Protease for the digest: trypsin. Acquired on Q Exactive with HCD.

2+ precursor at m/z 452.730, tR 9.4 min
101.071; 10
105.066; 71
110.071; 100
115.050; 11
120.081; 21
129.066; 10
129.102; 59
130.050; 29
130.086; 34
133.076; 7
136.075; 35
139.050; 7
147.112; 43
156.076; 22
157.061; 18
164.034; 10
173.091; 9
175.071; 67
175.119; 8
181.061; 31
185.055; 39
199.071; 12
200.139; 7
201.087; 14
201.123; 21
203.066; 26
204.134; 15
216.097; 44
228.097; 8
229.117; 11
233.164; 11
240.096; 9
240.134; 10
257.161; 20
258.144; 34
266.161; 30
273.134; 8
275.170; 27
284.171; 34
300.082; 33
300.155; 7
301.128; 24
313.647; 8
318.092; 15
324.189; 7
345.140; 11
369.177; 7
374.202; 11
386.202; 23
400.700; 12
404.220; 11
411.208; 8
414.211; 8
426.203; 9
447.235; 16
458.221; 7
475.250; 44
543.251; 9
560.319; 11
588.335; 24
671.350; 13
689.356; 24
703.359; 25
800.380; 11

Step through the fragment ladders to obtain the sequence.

Precursor neutral mass is 903.445 Da (m/z 452.730, charge state 2+).

The y-ion series, read from the C-terminus, with a start of 19.018 (water plus a proton):
y1 147.112: +128.094 = K
y2 284.171: +137.059 = H
y3 447.235: +163.064 = Y
y4 560.319: +113.084 = L/I
y5 689.356: +129.037 = E
How far from the last y ion to MH+? 215.10 = a gap consistent with N + T, or Q + S

Beginning at a proton (1.007), read the b ions from the N-terminus:
b2 216.097: +215.090 = a gap consistent with N + T, or Q + S
b3 345.140: +129.043 = E
b4 458.221: +113.081 = L/I
Beyond the last b ion, up to the whole peptide (MH+, less water): 428.22 = an unread stretch

From these steps alone: <gap 215.090>ELYHK. L is written for L/I.

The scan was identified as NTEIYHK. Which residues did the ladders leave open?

Gap 215.090 -> NT (215.091)
Whole peptide: calculated 903.445 Da, measured 903.445.

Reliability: confident
Ion assignments: [(110.071, "immonium H"), (129.102, "y1-H2O+"), (130.086, "y1-NH3+"), (136.075, "immonium Y"), (147.112, "y1+"), (199.071, "b2-NH3+"), (216.097, "b2+"), (266.161, "y2-H2O+"), (284.171, "y2+"), (345.140, "b3+"), (414.211, "int(IYH)"), (447.235, "y3+"), (458.221, "b4+"), (543.251, "int(EIYH)"), (560.319, "y4+"), (671.350, "y5-H2O+"), (689.356, "y5+")]